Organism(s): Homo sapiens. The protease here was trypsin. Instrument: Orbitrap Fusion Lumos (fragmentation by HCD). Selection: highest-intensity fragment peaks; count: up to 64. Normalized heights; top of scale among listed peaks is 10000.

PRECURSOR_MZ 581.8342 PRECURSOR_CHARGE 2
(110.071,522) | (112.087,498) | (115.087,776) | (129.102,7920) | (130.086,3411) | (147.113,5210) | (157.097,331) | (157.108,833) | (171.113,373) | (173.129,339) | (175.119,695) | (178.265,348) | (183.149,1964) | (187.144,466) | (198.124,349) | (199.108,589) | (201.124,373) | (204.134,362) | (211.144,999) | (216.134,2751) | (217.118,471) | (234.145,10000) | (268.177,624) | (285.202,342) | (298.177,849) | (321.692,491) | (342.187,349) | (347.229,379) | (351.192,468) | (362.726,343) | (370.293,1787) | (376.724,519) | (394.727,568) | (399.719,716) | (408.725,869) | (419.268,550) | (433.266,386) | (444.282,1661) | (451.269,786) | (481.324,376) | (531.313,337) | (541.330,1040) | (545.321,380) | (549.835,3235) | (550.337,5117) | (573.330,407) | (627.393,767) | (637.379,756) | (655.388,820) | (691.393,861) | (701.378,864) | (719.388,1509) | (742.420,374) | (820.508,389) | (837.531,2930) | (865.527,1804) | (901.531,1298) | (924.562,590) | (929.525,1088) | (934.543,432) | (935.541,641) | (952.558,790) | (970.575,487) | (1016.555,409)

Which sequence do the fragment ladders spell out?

With a charge of 2+, the precursor at m/z 581.8342 amounts to 1161.654 Da as a neutral molecule.

y series, read from the C-terminus, starting from water plus a proton (19.018):
y1 147.113: +128.095 = K
y2 234.145: +87.032 = S
y3 347.229: +113.084 = L/I
y4 444.282: +97.053 = P
y5 531.313: +87.031 = S
What remains between the final y ion and the whole peptide (MH+)? 631.35 = a stretch of undetermined residues

b ions: N-terminus first, starting mass one proton (1.007):
b2 285.202: +284.195 = a gap that fits K + R (order open)
b4 545.321: +260.119 = a gap that fits L/I + M(+15.99), or P + Y (order open)
b6 719.388: +174.067 = a mass that would fit S + S
b8 929.525: +210.137 = a gap that fits L/I + P (order open)
b9 1016.555: +87.030 = S
From the final b ion to the whole peptide (MH+ minus water): 128.10 = K

The complement of y 531.313 lies 87.03 from b 545.321: S

Together the steps give <gap 284.195><gap 260.119>SSPLSK, with each open stretch written as its mass. L is written for L/I.

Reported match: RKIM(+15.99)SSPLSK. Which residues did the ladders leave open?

284.195: RK, 284.196 by calculation
260.119: IM(+15.99), 260.119 by calculation
The whole peptide comes to 1161.654 Da, against 1161.654 measured.

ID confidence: 99%
Fragment annotation:
  147.113 y1
  234.145 y2
  347.229 y3
  444.282 y4
  531.313 y5
  285.202 b2
  545.321 b4
  719.388 b6
  408.725 b7(2+)
  929.525 b8
  1016.555 b9
  129.102 y1-H2O
  130.086 y1-NH3
  216.134 y2-H2O
  217.118 y2-NH3
  268.177 b2-NH3
  481.324 b4-CH4SO
  655.388 b6-CH4SO
  701.378 b6-H2O
  351.192 b6-H2O(2+)
  399.719 b7-H2O(2+)
  865.527 b8-CH4SO
  952.558 b9-CH4SO
  370.293 a3
  691.393 a6
  901.531 a8
  549.835 precursor-CH4SO(2+)
  173.129 internal LS-CO
  183.149 internal PL-CO
  201.124 internal LS
  211.144 internal PL
  298.177 internal SPL
  112.087 immonium R-NH3